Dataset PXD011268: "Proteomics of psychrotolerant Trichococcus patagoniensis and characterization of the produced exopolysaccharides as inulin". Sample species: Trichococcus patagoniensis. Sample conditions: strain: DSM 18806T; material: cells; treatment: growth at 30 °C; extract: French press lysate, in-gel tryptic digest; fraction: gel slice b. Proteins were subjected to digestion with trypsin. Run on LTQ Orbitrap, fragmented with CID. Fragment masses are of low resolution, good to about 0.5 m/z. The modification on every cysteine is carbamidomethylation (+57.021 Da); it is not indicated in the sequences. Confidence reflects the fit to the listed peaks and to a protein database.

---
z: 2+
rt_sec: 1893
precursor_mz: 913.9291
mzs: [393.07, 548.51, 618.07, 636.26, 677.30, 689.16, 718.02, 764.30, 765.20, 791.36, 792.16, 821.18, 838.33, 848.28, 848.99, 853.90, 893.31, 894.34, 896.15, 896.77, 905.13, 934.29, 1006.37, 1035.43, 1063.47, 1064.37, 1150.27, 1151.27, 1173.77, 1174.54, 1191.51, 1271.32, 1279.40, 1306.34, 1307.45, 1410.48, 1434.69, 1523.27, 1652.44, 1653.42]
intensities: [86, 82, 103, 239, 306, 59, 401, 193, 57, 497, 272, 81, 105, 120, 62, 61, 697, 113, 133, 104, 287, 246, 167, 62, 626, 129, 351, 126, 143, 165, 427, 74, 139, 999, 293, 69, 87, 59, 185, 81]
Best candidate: MNFKDQGITDEMLER
ID confidence: almost certain
Alternatives: n/a
Modified residues: none | Formula: C76H123N21O27S2 | Calculated monoisotopic mass: 1825.8339 Da | Precursor error: +5.3 ppm | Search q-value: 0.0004 | Precursor neutral mass: 1825.844 Da
Explained peaks: 393.07: b3; 618.07: b5-H2O; 636.26: b5; 677.30: y5; 718.02: y12 2+; 764.30: b6; 765.20: b6 M+1; 791.36: y13 2+; 821.18: b7; 848.28: y14 2+; 893.31: y7; 894.34: y7 M+1; 905.13: precursor-H2O 2+; 934.29: b8; 1006.37: y8; 1035.43: b9; 1063.47: y9; 1064.37: y9 M+1; 1150.27: b10; 1151.27: b10 M+1; 1174.54: y10-NH3; 1191.51: y10; 1279.40: b11; 1306.34: y11; 1307.45: y11 M+1; 1410.48: b12; 1434.69: y12; 1652.44: b14; 1653.42: b14 M+1